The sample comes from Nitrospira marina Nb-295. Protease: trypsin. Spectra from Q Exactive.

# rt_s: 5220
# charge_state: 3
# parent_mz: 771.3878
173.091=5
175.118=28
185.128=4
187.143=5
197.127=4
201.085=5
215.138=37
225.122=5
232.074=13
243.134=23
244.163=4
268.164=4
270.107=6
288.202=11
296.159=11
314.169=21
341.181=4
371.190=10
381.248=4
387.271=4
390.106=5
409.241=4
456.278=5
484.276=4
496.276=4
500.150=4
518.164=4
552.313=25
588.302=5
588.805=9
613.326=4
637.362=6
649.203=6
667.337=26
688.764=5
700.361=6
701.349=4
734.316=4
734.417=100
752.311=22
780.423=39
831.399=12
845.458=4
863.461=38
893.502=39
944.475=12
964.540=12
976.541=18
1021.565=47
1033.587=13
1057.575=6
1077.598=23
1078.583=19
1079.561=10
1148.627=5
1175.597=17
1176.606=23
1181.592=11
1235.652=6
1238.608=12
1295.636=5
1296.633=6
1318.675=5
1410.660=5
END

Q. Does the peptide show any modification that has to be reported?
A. Yes, as follows: carbamidomethylation on C10.

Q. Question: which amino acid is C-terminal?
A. R (arginine).

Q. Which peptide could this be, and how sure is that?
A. EIALSSGSAC[Carbamidomethyl]TSATLEPSYVLR
How sure: 99%
Other contenders: n/a

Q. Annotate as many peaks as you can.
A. 175.12 (y1), 288.20 (y2), 387.27 (y3), 637.36 (y5), 734.42 (y6), 863.46 (y7), 976.54 (y8), 1077.60 (y9), 1148.63 (y10), 1235.65 (y11), 243.13 (b2), 314.17 (b3), 845.46 (y7-18), 225.12 (b2-18), 296.16 (b3-18), 409.24 (b4-18), 496.28 (b5-18), 215.14 (a2), 173.09 (int(AT)), 185.13 (int(IA)), 232.07 (int(AC[Carbamidomethyl]))

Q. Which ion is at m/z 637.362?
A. m/z 637.362 = y5; the last 5 residues (SYVLR), charge 1+.

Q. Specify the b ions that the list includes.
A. b2 and b3.

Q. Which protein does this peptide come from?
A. Cysteine desulfurase IscS (iscS, A0ABM8QWA2, Nitrospira defluvii), residues 320 to 341.

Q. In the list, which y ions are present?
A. y1, y2, y3, y5, y6, y7, y8, y9, y10 and y11.